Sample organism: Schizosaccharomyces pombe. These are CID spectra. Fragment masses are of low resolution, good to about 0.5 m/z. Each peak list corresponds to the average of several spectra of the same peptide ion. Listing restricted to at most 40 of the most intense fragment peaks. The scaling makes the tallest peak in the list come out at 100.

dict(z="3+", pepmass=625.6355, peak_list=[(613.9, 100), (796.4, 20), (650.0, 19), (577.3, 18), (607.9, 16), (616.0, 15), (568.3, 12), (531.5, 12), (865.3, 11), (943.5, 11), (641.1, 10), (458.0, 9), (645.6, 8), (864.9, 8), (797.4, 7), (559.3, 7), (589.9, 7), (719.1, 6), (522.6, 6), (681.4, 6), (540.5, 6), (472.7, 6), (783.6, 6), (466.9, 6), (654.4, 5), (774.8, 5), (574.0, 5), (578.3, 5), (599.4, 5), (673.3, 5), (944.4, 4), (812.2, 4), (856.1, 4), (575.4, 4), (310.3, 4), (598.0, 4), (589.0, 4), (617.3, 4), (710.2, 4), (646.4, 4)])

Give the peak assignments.
y2	310.3
b10-H2O^2	458.0
b10^2	466.9
b11-H2O^2	531.5
b11^2	540.5
b6-H2O	559.3
y4	568.3
b6	577.3
b6+i	578.3
b12^2	598.0
b13-H2O^2	645.6
y11^2	650.0
b13^2	654.4
y5	681.4
b14^2	719.1
b15^2	783.6
y6	796.4
y6+i	797.4
b16^2	865.3
y7	943.5
y7+i	944.4

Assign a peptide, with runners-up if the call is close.
- HPLASAPNGSFDIEEYK, 99%

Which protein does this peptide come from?
Elongation factor 1-gamma (tef3, P40921), residues 253 to 269.

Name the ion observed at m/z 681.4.
Identity of m/z 681.4: y5 - the last 5 residues (IEEYK), charge 1+.

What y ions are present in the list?
y2, y4, y5, y6, y7 and y11.

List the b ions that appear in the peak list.
b6, b10, b11, b12, b13, b14, b15 and b16.